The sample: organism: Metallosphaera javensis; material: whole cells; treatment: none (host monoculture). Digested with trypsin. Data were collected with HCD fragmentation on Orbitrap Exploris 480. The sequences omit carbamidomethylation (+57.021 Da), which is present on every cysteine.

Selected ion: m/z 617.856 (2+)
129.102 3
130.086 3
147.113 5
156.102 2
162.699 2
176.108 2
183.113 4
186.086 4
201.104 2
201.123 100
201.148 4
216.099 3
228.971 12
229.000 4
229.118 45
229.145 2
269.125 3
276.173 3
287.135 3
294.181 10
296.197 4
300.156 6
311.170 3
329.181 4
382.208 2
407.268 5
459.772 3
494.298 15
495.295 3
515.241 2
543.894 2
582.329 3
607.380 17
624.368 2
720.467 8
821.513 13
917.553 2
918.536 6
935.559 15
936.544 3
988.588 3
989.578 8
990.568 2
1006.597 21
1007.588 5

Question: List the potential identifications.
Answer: DLANTILSLFK (0.99)

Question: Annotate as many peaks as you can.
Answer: 201.123 = a2, 229.118 = b2, 1006.597 = y9, 607.380 = y5, 494.298 = y4, 935.559 = y8, 821.513 = y7, 294.181 = y2, 720.467 = y6, 989.578 = y9-NH3, 918.536 = y8-NH3, 300.156 = b3, 147.113 = y1, 407.268 = y3, 186.086 = int. AN, 329.181 = int. NTI, 216.099 = int. NT, 988.588 = y9-H2O, 269.125 = int. ANT-H2O, 129.102 = y1-H2O, 130.086 = y1-NH3, 276.173 = y2-H2O, 287.135 = int. ANT, 459.772 = y8-NH3++, 311.170 = int. NTI-H2O, 917.553 = y8-H2O, 515.241 = b5

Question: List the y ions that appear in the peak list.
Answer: y1, y2, y3, y4, y5, y6, y7, y8 and y9.